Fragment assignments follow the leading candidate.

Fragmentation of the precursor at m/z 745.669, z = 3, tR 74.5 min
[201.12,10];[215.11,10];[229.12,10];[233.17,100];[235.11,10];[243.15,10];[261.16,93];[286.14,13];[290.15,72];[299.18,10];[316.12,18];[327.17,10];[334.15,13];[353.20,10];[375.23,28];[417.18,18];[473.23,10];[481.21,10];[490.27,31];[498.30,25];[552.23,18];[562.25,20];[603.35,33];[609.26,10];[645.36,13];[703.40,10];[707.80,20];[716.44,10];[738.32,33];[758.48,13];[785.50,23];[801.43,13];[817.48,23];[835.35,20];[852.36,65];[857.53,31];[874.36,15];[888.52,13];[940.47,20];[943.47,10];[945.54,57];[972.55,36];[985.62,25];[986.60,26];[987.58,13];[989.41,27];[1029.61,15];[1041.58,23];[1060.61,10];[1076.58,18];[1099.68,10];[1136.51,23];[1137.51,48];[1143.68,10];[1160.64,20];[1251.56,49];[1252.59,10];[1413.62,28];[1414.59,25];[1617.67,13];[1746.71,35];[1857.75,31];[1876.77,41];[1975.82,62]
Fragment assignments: y2 +DR (290.15), y4 +FD (552.23), y5 +W (738.32), y6 +N (852.36), y7 +H (989.41), y8 +F (1136.51), y10 +YN (1413.62), y12 +GF (1617.67), y13 +E (1746.71), b2 +FL (261.16), y6-NH3 (835.35), y14-H2O (1857.75), b2-H2O (243.15), a2 (233.17)
Peptide: FLVEEGFYNFHNWFDDR (very high)
Modifications: none; Chemical formula: C107H135N25O29; Calculated monoisotopic mass: 2233.9858 Da; Matched intensity: 36%; Bond coverage: 10 of 16; Measured neutral mass: 2233.985 Da

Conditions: The biological source of the sample is Oncorhynchus mykiss. The sample: material: posterior intestinal mucosa; treatment: mock exposure (sterile tryptic soya broth); time: 3 days post exposure; extract: FASP tryptic digest. Proteins were subjected to digestion with trypsin. Note that the instrument was TripleTOF 5600.